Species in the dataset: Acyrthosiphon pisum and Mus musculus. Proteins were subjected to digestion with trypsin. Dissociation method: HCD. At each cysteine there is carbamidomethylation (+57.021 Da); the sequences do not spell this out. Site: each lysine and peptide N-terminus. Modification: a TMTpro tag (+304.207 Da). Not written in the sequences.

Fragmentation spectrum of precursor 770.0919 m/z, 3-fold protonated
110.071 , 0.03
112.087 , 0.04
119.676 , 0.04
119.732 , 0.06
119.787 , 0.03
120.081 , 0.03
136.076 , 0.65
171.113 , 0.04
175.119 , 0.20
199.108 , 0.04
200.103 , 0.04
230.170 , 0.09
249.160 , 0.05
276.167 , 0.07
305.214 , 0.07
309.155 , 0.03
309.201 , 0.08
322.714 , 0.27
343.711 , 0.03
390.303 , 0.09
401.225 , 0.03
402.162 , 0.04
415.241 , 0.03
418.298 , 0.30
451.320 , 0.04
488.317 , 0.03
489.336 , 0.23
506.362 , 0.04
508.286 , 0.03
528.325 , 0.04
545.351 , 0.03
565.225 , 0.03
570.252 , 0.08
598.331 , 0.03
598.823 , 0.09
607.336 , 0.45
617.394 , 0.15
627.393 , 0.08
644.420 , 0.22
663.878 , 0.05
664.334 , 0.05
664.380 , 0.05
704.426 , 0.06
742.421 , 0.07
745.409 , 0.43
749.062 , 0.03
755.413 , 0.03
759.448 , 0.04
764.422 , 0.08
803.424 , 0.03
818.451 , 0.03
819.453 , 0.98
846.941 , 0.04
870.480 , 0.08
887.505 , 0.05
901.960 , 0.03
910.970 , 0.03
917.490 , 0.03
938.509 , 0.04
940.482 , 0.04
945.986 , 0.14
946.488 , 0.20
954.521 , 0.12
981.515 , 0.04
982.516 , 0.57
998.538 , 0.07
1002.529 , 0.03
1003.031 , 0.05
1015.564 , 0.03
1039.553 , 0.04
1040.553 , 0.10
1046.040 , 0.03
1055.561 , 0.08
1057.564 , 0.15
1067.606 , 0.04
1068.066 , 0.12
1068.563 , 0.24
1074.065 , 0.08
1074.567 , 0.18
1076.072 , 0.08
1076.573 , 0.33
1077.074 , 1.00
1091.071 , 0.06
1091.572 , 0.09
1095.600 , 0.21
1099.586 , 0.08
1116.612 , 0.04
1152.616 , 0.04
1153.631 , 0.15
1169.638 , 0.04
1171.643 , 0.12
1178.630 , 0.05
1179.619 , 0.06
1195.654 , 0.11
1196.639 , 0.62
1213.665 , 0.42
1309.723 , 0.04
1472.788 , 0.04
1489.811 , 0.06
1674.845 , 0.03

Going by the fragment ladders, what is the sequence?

Precursor m/z = 770.0919, charge = 3+, neutral mass = 2307.254 Da.

y series, reading in from the C-terminus, initial value water plus a proton (19.018):
y1 175.119: +156.101 = R
y2 276.167: +101.048 = T
y4 545.351: +269.184 = possibly L/I + R (order not shown)
y5 644.420: +99.069 = V
y6 759.448: +115.028 = D
y7 887.505: +128.057 = Q
y8 1015.564: +128.059 = Q
y9 1116.612: +101.048 = T
y10 1213.665: +97.053 = P
y12 1489.811: +276.146 = possibly L/I + Y (order not shown)
The last y ion falls 818.45 short of MH+, which corresponds to an open gap

b series read N-terminus first; origin at a proton (1.007):
b1 418.298: +417.291 = L/I with the terminal +304.21
b2 489.336: +71.038 = A
b3 617.394: +128.058 = Q
b4 704.426: +87.032 = S
b5 819.453: +115.027 = D
b6 982.516: +163.063 = Y
b7 1095.600: +113.084 = L/I

Partial sequence: LAQSDYLPTQQDV<gap 269.184>TR. L is written for L/I.

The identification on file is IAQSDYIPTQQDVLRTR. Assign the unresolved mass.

269.184: LR, 269.185 by calculation
Calculated mass 2307.251 Da; observed 2307.254 Da.

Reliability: 99%
Fragment matches:
| m/z | ion |
|---|---|
| 819.453 | b5 |
| 136.076 | imm. Y |
| 1196.639 | y10-NH3 |
| 982.516 | b6 |
| 607.336 | y10^2+ |
| 745.409 | y12^2+ |
| 1213.665 | y10 |
| 418.298 | b1 |
| 322.714 | y5^2+ |
| 489.336 | b2 |
| 644.420 | y5 |
| 1095.600 | b7 |
| 946.488 | y16^2+ 13C |
| 175.119 | y1 |
| 617.394 | b3 |
| 945.986 | y16^2+ |
| 954.521 | a6 |
| 1195.654 | y10-H2O |
| 598.823 | y10-NH3^2+ |
| 390.303 | a1 |
| 570.252 | internal PTQQD |
| 870.480 | y7-NH3 |
| 764.422 | prec-NH3^3+ |
| 627.393 | y5-NH3 |
| 1099.586 | y9-NH3 |
| 305.214 | whole tag |
| 742.421 | y6-NH3 |
| 998.538 | y8-NH3 |
| 276.167 | y2 |
| 1489.811 | y12 |
| 704.426 | b4 |
| 887.505 | y7 |
| 664.380 | y11^2+ 13C |
| 663.878 | y11^2+ |
| 759.448 | y6 |
| 528.325 | y4-NH3 |
| 200.103 | internal AQ |
| 1116.612 | y9 |
| 402.162 | internal AQSD |
| 112.087 | imm. R-NH3 |
| 1309.723 | y11-NH3 |
| 1067.606 | a7 |
| 1472.788 | y12-NH3 |
| 171.113 | internal PT-CO |
| 199.108 | internal PT |
| 1015.564 | y8 |
| 598.331 | y10-H2O^2+ |
| 1674.845 | y14-NH3 |
| 415.241 | y3-NH3 |
| 545.351 | y4 |
| 508.286 | y8^2+ |
| 901.960 | y15-NH3^2+ |